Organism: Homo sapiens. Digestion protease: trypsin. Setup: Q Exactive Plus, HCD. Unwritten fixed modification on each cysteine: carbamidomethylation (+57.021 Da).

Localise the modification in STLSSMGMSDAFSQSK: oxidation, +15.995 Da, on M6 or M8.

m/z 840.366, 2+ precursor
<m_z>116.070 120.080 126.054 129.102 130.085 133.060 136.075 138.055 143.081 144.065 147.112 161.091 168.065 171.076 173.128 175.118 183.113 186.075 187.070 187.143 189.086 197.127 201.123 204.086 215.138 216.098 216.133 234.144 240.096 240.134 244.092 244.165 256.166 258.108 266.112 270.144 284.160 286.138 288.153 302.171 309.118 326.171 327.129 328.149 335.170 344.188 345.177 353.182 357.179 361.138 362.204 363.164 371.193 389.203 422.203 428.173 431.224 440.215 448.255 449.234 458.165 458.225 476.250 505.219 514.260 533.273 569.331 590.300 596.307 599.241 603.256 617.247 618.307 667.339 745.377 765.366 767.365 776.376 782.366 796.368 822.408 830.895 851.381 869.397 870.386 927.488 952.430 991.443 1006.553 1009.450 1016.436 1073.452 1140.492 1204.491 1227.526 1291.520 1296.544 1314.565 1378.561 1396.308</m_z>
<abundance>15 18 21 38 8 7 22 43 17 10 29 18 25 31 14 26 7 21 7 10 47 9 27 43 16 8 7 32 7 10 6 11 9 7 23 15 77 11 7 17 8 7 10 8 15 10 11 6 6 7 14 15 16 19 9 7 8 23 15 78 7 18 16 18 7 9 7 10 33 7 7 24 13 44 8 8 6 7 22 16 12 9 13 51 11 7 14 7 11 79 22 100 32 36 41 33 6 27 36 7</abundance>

Site assignment: M8 (STLSSMGM[Oxidation]SDAFSQSK). A fit to y9 at 1016.436 and y10 at 1073.452 is obtained with M8 and not with M6.

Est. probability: 99%
Explained peaks: 147.112 is y1 | 234.144 is y2 | 362.204 is y3 | 449.234 is y4 | 596.307 is y5 | 667.339 is y6 | 782.366 is y7 | 869.397 is y8 | 1016.436 is y9 | 1073.452 is y10 | 1204.491 is y11 | 1291.520 is y12 | 1378.561 is y13 | 189.086 is b2 | 302.171 is b3 | 389.203 is b4 | 129.102 is y1-H2O | 130.085 is y1-NH3 | 216.133 is y2-H2O | 344.188 is y3-H2O | 345.177 is y3-NH3 | 431.224 is y4-H2O | 851.381 is y8-H2O | 952.430 is y9-CH4SO | 1009.450 is y10-CH4SO | 1140.492 is y11-CH4SO | 1227.526 is y12-CH4SO | 1314.565 is y13-CH4SO | 171.076 is b2-H2O | 284.160 is b3-H2O | 371.193 is b4-H2O | 458.225 is b5-H2O | 161.091 is a2 | 173.128 is int(LS-CO) | 183.113 is int(LS-H2O) | 187.070 is int(DA) | 187.143 is int(TL-CO) | 197.127 is int(TL-H2O) | 201.123 is int(LS) | 215.138 is int(TL) | 216.098 is int(SQ) | 270.144 is int(LSS-H2O) | 288.153 is int(LSS) | 363.164 is int(FSQ) | 120.080 is imm(F)